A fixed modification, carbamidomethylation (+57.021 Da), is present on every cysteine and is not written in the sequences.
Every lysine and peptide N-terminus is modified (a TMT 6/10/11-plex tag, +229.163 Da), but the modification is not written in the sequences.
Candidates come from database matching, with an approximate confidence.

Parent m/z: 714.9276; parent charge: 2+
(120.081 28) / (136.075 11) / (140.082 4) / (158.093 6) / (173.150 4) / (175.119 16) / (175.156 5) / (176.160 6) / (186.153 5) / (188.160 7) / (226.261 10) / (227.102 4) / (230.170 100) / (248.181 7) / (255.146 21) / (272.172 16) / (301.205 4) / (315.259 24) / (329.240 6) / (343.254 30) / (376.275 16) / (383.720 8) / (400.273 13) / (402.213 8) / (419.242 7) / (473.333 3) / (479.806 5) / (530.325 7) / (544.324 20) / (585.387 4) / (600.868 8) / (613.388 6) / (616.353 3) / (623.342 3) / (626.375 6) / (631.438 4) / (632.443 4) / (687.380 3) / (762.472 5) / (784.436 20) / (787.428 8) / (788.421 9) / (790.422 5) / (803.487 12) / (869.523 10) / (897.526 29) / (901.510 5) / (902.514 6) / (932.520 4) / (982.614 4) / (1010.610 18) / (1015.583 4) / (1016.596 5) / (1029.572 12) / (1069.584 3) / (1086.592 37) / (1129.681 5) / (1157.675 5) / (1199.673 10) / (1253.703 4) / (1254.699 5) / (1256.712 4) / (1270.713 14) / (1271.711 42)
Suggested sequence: LGPETGLLFPR, probability 0.90
Modified residues: only the fixed ones
Formula: C64[13C]4H110N15[15N]O17
Share of listed intensity explained: 58%
Backbone bonds with an ion: 9 of 10
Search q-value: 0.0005
Taxon: Homo sapiens
Measured neutral mass: 1427.841 Da
Identified fragments: 175.119 y1 | 272.172 y2 | 419.242 y3 | 803.487 y7 | 932.520 y8 | 1029.572 y9 | 1086.592 y10 | 343.254 b1 | 400.273 b2 | 626.375 b4 | 784.436 b6 | 897.526 b7 | 1010.610 b8 | 1157.675 b9 | 158.093 y1-NH3 | 255.146 y2-NH3 | 402.213 y3-NH3 | 315.259 a1 | 982.614 a8 | 1129.681 a9 | 227.102 internal-PE | 120.081 immonium F | 230.170 intact tag

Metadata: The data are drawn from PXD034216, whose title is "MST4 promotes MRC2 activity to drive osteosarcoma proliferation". Organism of origin: Homo sapiens. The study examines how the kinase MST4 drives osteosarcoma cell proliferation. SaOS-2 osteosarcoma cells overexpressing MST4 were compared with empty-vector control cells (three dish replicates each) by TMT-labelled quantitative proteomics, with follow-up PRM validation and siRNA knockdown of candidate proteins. Conditions of this sample: strain: SaOS-2; material: osteosarcoma cells; tmt mix: MST4 overexpression and empty vector control, three replicates each. The protein sample was treated with trypsin for digestion. Peptides were fragmented with HCD and the spectra were recorded on Orbitrap Fusion.